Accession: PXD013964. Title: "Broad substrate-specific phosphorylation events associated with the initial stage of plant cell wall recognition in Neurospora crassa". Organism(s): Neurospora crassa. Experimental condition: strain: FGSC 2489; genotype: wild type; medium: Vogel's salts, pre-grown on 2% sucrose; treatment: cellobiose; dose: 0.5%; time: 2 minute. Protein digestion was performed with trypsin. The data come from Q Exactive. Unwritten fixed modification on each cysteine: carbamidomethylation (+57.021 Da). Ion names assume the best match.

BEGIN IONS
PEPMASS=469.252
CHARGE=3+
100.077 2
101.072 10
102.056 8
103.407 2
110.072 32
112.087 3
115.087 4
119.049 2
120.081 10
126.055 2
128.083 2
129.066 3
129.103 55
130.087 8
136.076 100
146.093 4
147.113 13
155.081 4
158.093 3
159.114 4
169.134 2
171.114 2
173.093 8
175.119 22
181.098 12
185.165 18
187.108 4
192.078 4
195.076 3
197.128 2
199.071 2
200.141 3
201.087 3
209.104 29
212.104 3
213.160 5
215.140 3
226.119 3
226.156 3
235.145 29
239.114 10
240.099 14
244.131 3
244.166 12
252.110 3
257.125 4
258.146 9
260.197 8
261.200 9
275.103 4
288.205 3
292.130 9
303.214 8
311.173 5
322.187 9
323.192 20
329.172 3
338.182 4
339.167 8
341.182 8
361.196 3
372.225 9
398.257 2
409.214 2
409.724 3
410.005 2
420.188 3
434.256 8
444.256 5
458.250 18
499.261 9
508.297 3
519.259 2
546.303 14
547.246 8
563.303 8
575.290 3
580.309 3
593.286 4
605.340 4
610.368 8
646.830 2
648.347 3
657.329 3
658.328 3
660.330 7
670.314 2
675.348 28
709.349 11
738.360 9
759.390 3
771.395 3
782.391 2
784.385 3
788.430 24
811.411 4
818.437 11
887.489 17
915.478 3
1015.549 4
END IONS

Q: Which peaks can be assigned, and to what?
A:
  101.07 Q immonium
  102.06 E immonium
  112.09 R-NH3 immonium
  129.10 y(1)-H2O
  130.09 y(1)-NH3
  136.08 Y immonium
  147.11 y(1)
  235.15 a(2)
  303.21 y(2)
  329.17 y(5)-H2O++
  420.19 YQQ internal
  444.26 y(7)++
  519.26 b(4)
  546.30 y(4)
  563.30 y(9)-H2O++
  657.33 y(5)-H2O
  658.33 y(5)-NH3
  675.35 y(5)
  771.40 y(6)-NH3
  788.43 y(6)
  887.49 y(7)
  1015.55 y(8)

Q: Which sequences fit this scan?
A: VYQQVIENERK (prob. 0.99)

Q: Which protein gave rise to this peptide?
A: CTP synthase (pyr-7, Q7RZV2), residues 93 to 103.

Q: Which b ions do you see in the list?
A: b4.